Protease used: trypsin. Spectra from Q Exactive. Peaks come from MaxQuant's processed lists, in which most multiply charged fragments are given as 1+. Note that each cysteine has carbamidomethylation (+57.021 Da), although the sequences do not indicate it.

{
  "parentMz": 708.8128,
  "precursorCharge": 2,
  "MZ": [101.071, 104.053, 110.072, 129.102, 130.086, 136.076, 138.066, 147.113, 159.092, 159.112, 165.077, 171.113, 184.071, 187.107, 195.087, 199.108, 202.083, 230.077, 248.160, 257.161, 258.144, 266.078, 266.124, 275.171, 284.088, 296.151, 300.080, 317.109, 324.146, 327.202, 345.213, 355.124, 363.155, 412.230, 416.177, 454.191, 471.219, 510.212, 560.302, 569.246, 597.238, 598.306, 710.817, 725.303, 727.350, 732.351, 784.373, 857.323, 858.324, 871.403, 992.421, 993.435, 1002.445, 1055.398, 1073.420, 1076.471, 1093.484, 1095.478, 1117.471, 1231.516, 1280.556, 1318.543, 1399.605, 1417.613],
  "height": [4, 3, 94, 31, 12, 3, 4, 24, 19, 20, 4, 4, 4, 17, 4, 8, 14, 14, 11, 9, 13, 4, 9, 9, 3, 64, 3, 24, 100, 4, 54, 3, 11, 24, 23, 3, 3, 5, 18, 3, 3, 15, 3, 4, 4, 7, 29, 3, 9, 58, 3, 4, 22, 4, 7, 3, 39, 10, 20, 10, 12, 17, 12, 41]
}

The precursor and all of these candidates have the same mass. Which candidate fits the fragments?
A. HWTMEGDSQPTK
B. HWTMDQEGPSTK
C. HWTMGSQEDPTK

It is A, HWTMEGDSQPTK. The counts of b and y ions that match are 8 for A, 5 for B and 6 for C.

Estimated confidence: 0.99
Assignments:
b2 324.146
H immonium 110.072
a2 296.151
y3 345.213
y10 1093.484
y1-H2O 129.102
y1 147.113
W immonium 159.092
y5 560.302
y1-NH3 130.086
y2 248.160
int(PT) 199.108
y7 732.351
y3-H2O 327.202
Q immonium 101.071
int(PT-CO) 171.113
M immonium 104.053
b7 857.323